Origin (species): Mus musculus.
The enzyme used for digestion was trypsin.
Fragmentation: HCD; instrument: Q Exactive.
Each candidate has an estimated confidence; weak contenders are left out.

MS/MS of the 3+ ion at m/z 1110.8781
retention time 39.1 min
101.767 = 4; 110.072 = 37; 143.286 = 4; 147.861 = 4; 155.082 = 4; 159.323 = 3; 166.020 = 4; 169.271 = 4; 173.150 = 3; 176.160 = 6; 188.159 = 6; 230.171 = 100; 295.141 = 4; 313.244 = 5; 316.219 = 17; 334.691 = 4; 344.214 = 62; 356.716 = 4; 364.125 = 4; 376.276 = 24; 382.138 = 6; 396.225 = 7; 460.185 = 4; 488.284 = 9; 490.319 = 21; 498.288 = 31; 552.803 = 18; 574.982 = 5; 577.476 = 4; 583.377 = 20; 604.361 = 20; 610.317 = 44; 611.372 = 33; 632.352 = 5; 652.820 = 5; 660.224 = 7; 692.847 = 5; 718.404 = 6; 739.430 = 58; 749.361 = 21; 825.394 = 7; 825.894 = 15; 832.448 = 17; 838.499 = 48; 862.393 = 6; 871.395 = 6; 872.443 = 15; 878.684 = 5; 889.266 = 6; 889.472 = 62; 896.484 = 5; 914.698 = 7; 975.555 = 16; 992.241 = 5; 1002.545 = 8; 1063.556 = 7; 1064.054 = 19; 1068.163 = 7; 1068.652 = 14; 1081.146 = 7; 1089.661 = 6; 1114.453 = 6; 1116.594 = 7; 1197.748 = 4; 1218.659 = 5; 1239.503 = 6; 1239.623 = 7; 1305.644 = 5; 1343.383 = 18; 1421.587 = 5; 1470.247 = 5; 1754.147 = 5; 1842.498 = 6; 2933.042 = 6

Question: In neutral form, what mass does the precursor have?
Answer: 3329.612 Da, which is the difference m/z − 1.00728 multiplied by 3.

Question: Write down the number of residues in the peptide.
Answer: Length: 25 residues.

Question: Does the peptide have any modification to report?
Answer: Yes. Reportable: a TMT 6/10/11-plex tag on the N-terminus, carbamidomethylation on C12 and a TMT 6/10/11-plex tag on K25.

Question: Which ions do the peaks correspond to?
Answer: tag ion (230.171) | b1 (344.214) | y6 (889.472) | b5 (739.430) | b6 (838.499) | b9(2+) (610.317) | Imm-H (110.072) | b4 (611.372) | b3 (498.288) | y1 (376.276) | b11(2+) (749.361) | y2 (490.319) | y3 (604.361) | a4 (583.377) | b8(2+) (552.803) | y5 (832.448) | a1 (316.219) | b7 (975.555) | y6-NH3 (872.443) | b7(2+) (488.284) | y7 (1002.545) | y8 (1116.594) | internal PGIQ (396.225) | b13-NH3(2+) (871.395) | internal HED (382.138) | y4 (718.404) | internal PGIQVH (632.352) | internal HED-H2O (364.125) | internal PG (155.082)

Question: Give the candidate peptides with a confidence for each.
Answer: (tmt)-NPGIQVHEDYDC(cam)TLNQTNIGNNNNK(tmt)
How sure: 0.99
Alternatives: nothing close